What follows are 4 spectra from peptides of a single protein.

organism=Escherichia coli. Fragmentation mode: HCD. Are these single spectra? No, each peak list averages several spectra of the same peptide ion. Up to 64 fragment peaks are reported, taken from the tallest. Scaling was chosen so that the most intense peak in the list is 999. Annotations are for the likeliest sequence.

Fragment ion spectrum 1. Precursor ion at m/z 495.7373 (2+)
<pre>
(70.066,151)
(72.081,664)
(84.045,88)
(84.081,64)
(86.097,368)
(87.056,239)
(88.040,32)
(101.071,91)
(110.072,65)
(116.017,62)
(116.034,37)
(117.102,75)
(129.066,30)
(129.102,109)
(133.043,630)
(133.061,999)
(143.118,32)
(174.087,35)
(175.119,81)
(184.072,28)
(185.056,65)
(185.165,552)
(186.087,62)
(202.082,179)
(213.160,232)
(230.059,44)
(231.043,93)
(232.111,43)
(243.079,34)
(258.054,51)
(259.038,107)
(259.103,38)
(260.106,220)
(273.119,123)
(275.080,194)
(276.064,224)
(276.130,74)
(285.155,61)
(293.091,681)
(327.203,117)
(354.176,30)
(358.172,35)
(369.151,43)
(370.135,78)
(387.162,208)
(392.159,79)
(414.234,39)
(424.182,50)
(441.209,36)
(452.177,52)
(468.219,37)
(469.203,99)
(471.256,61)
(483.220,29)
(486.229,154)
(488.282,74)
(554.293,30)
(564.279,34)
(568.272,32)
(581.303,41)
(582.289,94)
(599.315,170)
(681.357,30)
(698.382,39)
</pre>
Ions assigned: 133.061 = y(1), 293.091 = y(2), 392.159 = y(3), 213.160 = b(2), 327.203 = b(3), 414.234 = b(4), 471.256 = b(5), 599.315 = b(6), 698.382 = b(7), 116.034 = y(1)-NH3, 275.080 = y(2)-H2O, 276.064 = y(2)-NH3, 581.303 = b(6)-H2O, 582.289 = b(6)-NH3, 681.357 = b(7)-NH3, 185.165 = a(2), 174.087 = internal NS-CO, 184.072 = internal NS-H2O, 186.087 = internal GQ, 202.082 = internal NS, 232.111 = internal VC(+57.02)-CO, 259.103 = internal NSG, 260.106 = internal VC(+57.02), 273.119 = internal SGQ, 285.155 = internal GQV, 387.162 = internal NSGQ, 72.081 = Imm-V, 84.045 = Imm-Q-NH3, 86.097 = Imm-L/I, 87.056 = Imm-N, 101.071 = Imm-Q, 133.043 = Imm-C(cam)
Best candidate: VINSGQVC(+57.02)N
P(correct): 99%

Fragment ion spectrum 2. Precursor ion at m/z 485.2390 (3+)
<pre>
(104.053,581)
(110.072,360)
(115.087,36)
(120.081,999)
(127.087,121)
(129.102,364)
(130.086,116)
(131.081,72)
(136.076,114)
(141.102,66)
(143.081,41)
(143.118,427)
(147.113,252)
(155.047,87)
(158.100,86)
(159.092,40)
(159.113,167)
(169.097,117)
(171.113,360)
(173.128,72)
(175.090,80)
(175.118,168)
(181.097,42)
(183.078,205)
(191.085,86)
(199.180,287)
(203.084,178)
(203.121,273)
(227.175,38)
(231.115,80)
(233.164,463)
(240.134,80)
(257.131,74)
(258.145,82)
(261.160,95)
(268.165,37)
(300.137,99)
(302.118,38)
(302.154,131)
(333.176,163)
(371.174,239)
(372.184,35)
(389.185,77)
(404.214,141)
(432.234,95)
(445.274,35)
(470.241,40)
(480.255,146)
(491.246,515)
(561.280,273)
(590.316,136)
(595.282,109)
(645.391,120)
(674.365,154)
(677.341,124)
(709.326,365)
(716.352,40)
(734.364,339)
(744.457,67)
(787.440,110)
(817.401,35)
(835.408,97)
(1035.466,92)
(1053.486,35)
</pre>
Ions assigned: 147.113 = y(1), 333.176 = y(3), 404.214 = y(4), 491.246 = y(5), 590.316 = y(6), 677.341 = y(7), 734.364 = y(8), 835.408 = y(9), 1053.486 = y(11), 171.113 = b(2), 302.154 = b(3), 129.102 = y(1)-H2O, 130.086 = y(1)-NH3, 258.145 = y(2)-H2O, 716.352 = y(8)-H2O, 817.401 = y(9)-H2O, 1035.466 = y(11)-H2O, 470.241 = b(5)-H2O, 143.118 = a(2), 389.185 = internal AMVS, 104.053 = Imm-M
Best candidate: VAMVSMTGSVSAGEK
P(correct): 99%

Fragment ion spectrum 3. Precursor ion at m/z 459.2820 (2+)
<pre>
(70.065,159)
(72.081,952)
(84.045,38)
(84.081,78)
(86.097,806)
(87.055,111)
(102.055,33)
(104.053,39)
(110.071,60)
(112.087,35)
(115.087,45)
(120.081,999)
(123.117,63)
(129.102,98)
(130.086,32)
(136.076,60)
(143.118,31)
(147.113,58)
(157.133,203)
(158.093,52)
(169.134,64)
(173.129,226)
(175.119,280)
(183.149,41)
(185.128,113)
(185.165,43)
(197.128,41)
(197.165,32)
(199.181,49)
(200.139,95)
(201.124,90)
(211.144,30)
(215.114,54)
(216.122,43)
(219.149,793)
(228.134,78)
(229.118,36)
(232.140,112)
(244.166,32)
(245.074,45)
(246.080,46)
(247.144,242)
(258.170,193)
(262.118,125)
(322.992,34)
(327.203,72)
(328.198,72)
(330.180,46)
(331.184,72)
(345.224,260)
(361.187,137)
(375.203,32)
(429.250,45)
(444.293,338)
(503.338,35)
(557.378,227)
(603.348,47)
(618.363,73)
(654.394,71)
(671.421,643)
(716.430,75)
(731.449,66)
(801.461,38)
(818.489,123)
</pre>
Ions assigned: 175.119 = y(1), 232.140 = y(2), 345.224 = y(3), 444.293 = y(4), 557.378 = y(5), 671.421 = y(6), 818.489 = y(7), 247.144 = b(2), 361.187 = b(3), 158.093 = y(1)-NH3, 215.114 = y(2)-NH3, 328.198 = y(3)-NH3, 654.394 = y(6)-NH3, 801.461 = y(7)-NH3, 219.149 = a(2), 200.139 = internal NL-CO, 228.134 = internal NL, 262.118 = internal FN, 327.203 = internal NLV, 375.203 = internal FNL, 72.081 = Imm-V, 86.097 = Imm-L/I, 87.055 = Imm-N, 112.087 = Imm-R-NH3, 120.081 = Imm-F
Best candidate: VFNLVLGR
P(correct): 99%

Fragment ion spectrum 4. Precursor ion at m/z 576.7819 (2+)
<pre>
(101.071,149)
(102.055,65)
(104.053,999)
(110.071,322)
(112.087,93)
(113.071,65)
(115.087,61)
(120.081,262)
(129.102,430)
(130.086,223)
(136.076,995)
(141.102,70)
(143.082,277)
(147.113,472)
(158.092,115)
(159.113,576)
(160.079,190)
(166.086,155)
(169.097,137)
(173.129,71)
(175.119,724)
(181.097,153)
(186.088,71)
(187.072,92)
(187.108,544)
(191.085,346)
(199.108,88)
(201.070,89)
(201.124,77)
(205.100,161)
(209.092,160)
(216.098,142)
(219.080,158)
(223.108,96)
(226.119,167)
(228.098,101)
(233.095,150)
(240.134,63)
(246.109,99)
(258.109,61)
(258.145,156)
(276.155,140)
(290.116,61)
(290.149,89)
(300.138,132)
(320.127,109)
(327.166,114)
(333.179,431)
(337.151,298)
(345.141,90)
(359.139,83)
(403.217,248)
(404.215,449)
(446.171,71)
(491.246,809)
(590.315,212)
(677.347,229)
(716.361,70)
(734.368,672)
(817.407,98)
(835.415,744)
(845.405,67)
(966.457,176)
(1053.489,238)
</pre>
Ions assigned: 147.113 = y(1), 276.155 = y(2), 333.179 = y(3), 404.215 = y(4), 491.246 = y(5), 590.315 = y(6), 677.347 = y(7), 734.368 = y(8), 835.415 = y(9), 966.457 = y(10), 1053.489 = y(11), 187.108 = b(2), 129.102 = y(1)-H2O, 130.086 = y(1)-NH3, 258.145 = y(2)-H2O, 716.361 = y(8)-H2O, 817.407 = y(9)-H2O, 169.097 = b(2)-H2O, 300.138 = b(3)-H2O, 159.113 = a(2), 187.072 = internal GE, 191.085 = internal SM-CO, 201.070 = internal SM-H2O, 205.100 = internal MT-CO, 216.098 = internal SAG, 219.080 = internal SM, 228.098 = internal TGS-H2O, 233.095 = internal MT, 246.109 = internal TGS, 258.109 = internal AGE, 290.116 = internal MTG, 320.127 = internal SMT, 345.141 = internal SAGE, 102.055 = Imm-E, 104.053 = Imm-M
Best candidate: VSMTGSVSAGEK
P(correct): 99%

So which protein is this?
Lactaldehyde dehydrogenase (aldA, P25553).

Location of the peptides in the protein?
VFNLVLGR (201-208), VAMVSMTGSVSAGEK (222-236), VSMTGSVSAGEK (225-236), VINSGQVCN (278-286).

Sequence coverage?
7%, that is 32 of 479 residues.